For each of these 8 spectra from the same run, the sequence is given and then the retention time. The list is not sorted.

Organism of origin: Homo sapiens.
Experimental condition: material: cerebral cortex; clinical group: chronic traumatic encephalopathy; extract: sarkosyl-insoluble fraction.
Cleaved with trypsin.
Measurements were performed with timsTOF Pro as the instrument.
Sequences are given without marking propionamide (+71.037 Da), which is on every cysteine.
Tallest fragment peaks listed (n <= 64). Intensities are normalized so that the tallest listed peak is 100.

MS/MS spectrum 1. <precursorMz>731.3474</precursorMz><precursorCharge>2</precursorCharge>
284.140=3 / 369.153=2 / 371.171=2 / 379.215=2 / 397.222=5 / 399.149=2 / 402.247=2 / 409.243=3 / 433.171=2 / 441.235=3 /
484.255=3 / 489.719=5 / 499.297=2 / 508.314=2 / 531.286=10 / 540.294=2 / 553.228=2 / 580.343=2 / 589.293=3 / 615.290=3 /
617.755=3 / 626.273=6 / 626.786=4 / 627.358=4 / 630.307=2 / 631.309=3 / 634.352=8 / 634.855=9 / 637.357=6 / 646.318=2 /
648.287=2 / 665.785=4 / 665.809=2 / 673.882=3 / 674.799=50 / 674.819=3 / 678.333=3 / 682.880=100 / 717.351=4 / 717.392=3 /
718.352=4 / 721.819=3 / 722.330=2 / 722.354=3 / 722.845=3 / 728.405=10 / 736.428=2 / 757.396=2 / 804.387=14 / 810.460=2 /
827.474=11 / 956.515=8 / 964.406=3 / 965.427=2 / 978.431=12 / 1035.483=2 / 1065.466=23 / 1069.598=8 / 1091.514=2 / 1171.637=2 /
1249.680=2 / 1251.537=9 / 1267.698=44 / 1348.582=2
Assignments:
- 402.25: y3
- 531.29: y4
- 646.32: y5
- 717.35: y6
- 804.39: y7
- 978.43: y8
- 489.72: y8^2
- 1065.47: y9
- 1251.54: y10
- 626.27: y10^2
- 1348.58: y11
- 674.80: y11^2
- 397.22: b3
- 484.26: b4
- 617.76: y10-NH3^2
- 665.79: y11-H2O^2
- 379.22: b3-H2O
- 722.33: precursor-H2O^2
- 371.17: int. PWS
Possible sequences:
1. LPWSCSADEVQR | near certain, 99%
tR = 45.4 min

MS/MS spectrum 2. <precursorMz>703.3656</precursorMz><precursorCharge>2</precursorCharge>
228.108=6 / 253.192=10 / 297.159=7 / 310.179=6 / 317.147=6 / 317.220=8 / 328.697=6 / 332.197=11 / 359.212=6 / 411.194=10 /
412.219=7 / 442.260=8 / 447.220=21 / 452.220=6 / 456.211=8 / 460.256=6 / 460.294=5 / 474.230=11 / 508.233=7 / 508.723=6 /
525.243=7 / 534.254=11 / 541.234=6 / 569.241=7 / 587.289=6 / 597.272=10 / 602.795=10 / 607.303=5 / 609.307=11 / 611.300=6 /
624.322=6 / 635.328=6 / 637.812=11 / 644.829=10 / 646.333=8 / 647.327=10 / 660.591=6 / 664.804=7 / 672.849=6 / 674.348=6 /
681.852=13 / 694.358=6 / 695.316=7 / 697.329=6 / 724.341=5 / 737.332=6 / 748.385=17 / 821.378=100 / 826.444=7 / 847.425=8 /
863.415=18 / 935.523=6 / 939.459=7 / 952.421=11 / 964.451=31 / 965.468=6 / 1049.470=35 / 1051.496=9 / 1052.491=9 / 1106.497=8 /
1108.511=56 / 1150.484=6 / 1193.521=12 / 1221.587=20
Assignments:
- 332.20: y3
- 447.22: y4
- 534.25: y5
- 647.33: y6
- 748.39: y7
- 863.42: y8
- 964.45: y9
- 1051.50: y10
- 1108.51: y11
- 1221.59: y12
- 611.30: y12^2
- 442.26: b5
- 602.80: y12-NH3^2
- 637.81: y13-H2O^2
- 694.36: precursor-H2O^2
- 1052.49: y10 M+1
Possible sequences:
1. LALGSTDTLSN[Deamidated]GQK | very likely, 95%
tR = 41.0 min

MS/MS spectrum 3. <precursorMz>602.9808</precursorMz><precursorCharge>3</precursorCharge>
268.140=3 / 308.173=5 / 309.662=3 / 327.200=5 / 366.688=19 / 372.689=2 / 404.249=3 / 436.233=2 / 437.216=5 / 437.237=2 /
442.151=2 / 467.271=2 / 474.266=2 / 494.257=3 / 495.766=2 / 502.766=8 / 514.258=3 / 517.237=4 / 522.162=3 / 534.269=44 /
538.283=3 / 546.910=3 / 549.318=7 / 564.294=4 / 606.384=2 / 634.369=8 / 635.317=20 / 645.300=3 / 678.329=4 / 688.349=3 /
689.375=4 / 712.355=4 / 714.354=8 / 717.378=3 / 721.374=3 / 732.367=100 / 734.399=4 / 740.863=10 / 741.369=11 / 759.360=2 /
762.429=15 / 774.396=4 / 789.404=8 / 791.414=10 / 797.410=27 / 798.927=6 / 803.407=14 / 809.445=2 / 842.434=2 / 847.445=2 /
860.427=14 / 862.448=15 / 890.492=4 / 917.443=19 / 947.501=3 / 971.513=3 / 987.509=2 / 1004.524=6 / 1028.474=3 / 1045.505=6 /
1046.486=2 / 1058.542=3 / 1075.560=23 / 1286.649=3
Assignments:
- 437.22: y3
- 534.27: y4
- 635.32: y5
- 732.37: y6
- 366.69: y6^2
- 803.41: y7
- 860.43: y8
- 917.44: y9
- 1045.51: y10
- 1286.65: y12
- 712.36: y13^2
- 740.86: y14^2
- 797.41: y15^2
- 327.20: b3
- 634.37: b6
- 762.43: b7
- 890.49: b8
- 947.50: b9
- 1004.52: b10
- 502.77: b10^2
- 1075.56: b11
- 538.28: b11^2
- 517.24: y4-NH3
- 714.35: y6-H2O
- 1028.47: y10-NH3
- 514.26: y10-H2O^2
- 437.24: b8-NH3^2
- 987.51: b10-NH3
- 494.26: b10-NH3^2
- 1058.54: b11-NH3
- 308.17: int. LGH
- 436.23: int. GHLQ
- 741.37: y14^2 M+1
Possible sequences:
1. NVLGHLQQGGAPTPFDR | near certain, 99%
tR = 52.0 min

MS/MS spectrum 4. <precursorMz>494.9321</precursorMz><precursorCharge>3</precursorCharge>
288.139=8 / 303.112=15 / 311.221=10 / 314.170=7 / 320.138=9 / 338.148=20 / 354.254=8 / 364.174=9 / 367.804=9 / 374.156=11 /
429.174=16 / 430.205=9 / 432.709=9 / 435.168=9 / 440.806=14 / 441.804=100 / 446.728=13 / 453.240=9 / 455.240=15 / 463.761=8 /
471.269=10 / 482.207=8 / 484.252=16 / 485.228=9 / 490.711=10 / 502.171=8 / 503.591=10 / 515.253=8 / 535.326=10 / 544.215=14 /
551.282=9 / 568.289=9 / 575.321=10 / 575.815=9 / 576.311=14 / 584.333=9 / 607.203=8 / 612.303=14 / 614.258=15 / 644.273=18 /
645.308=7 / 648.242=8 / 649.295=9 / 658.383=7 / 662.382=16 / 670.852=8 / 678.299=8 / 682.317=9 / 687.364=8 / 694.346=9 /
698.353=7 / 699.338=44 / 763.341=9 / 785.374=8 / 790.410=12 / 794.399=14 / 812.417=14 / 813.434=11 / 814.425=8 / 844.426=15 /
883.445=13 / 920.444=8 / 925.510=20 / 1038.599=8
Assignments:
- 484.25: y4
- 612.30: y5
- 699.34: y6
- 812.42: y7
- 925.51: y8
- 1038.60: y9
- 670.85: y11^2
- 682.32: y6-NH3
- 575.32: y10-NH3^2
Possible sequences:
1. AACQLLISQHEAK | near certain, 99%
tR = 50.4 min

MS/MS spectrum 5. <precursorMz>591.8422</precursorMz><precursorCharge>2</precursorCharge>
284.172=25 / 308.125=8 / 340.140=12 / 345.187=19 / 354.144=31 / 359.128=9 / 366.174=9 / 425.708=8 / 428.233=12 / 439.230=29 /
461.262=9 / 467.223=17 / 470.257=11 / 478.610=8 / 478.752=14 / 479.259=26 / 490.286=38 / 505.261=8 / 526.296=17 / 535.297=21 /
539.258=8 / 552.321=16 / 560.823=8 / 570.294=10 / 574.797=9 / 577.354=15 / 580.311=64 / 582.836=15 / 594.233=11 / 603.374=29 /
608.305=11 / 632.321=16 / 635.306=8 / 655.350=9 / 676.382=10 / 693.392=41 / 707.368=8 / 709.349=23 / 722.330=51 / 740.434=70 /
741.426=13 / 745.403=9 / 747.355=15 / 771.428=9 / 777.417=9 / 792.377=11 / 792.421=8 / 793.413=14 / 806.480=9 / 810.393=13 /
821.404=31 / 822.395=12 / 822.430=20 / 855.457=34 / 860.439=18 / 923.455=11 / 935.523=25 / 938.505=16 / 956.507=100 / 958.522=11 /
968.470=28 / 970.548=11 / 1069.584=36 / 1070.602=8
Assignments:
- 490.29: y4
- 603.37: y5
- 740.43: y6
- 855.46: y7
- 428.23: y7^2
- 956.51: y8
- 478.75: y8^2
- 1069.58: y9
- 535.30: y9^2
- 580.31: b5
- 693.39: b6
- 806.48: b7
- 935.52: b8
- 938.51: y8-H2O
- 526.30: y9-H2O^2
- 582.84: precursor-H2O^2
- 354.14: int. TDH
- 467.22: int. LTDH
- 479.26: int. DHIL
Possible sequences:
1. ILTDHILETK | near certain, 99%
tR = 41.3 min

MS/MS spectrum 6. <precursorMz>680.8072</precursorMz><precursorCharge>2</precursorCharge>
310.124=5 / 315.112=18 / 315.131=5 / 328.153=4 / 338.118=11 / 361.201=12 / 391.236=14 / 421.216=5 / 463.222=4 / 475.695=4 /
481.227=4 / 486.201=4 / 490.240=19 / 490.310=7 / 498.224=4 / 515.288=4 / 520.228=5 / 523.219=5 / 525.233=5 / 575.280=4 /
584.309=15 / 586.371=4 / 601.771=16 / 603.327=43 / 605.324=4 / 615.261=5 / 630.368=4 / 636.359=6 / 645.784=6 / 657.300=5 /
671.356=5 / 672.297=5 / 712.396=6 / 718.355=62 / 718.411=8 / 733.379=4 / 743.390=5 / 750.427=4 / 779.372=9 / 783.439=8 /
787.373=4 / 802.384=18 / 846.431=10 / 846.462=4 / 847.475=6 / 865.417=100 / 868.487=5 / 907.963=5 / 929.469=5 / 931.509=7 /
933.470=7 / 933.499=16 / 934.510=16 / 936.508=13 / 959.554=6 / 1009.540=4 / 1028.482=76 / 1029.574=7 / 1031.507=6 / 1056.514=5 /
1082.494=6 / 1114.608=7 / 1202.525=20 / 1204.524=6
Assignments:
- 361.20: y2
- 490.24: y3
- 603.33: y4
- 718.36: y5
- 865.42: y6
- 1028.48: y7
- 1202.53: y8
- 601.77: y8^2
- 315.11: b3-H2O
- 672.30: precursor-NH3^2
- 310.12: int. CY-CO
- 338.12: int. CY
Possible sequences:
1. ASCYFDIEWR | near certain, 99%
tR = 70.5 min

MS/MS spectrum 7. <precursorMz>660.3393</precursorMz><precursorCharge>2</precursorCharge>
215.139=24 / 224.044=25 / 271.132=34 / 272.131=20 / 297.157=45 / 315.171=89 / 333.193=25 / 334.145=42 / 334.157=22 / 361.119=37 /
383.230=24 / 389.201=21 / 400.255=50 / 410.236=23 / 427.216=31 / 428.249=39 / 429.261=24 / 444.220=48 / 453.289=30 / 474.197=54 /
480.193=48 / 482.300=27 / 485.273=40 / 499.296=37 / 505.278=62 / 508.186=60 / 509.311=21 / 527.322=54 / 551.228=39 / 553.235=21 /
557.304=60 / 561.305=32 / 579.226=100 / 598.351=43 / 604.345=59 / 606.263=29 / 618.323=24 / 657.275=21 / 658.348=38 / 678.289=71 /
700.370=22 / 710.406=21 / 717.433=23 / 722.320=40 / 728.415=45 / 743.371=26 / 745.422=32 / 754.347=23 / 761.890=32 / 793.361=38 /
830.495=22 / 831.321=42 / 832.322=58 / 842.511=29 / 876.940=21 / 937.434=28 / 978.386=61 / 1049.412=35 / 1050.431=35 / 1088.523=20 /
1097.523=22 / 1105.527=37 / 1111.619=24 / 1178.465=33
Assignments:
- 215.14: y2
- 722.32: y6
- 793.36: y7
- 315.17: b4
- 428.25: b5
- 527.32: b6
- 598.35: b7
- 745.42: b8
- 1105.53: b11
- 297.16: b4-H2O
- 410.24: b5-H2O
- 509.31: b6-H2O
- 400.26: a5
- 717.43: a8
- 361.12: int. EGC
- 508.19: int. FEGC
Possible sequences:
1. GGSLIVAFEGCPV | near certain, 99%
tR = 86.1 min

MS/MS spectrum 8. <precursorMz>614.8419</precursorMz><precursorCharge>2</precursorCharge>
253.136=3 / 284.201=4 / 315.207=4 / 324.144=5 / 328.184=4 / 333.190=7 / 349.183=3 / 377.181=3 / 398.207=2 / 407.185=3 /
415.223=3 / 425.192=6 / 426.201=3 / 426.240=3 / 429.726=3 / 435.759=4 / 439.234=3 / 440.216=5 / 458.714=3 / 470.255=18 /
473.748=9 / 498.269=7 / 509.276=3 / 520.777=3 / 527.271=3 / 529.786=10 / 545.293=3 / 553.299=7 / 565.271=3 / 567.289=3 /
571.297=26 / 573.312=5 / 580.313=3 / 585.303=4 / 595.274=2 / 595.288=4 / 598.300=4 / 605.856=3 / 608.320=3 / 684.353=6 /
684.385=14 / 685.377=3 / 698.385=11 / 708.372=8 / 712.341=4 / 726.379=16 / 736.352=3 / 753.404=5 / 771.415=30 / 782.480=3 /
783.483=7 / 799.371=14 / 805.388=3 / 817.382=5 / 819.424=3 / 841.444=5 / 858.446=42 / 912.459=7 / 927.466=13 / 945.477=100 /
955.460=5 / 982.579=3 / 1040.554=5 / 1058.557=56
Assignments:
- 333.19: y2
- 470.26: y3
- 571.30: y4
- 684.39: y5
- 771.42: y6
- 858.45: y7
- 429.73: y7^2
- 945.48: y8
- 1058.56: y9
- 529.79: y9^2
- 284.20: b3
- 545.29: b6
- 753.40: y6-H2O
- 927.47: y8-H2O
- 1040.55: y9-H2O
- 520.78: y9-H2O^2
- 324.14: int. HW
- 407.19: int. THW-H2O
- 425.19: int. THW
Possible sequences:
1. AVLSSSLTHWK | near certain, 99%
tR = 42.3 min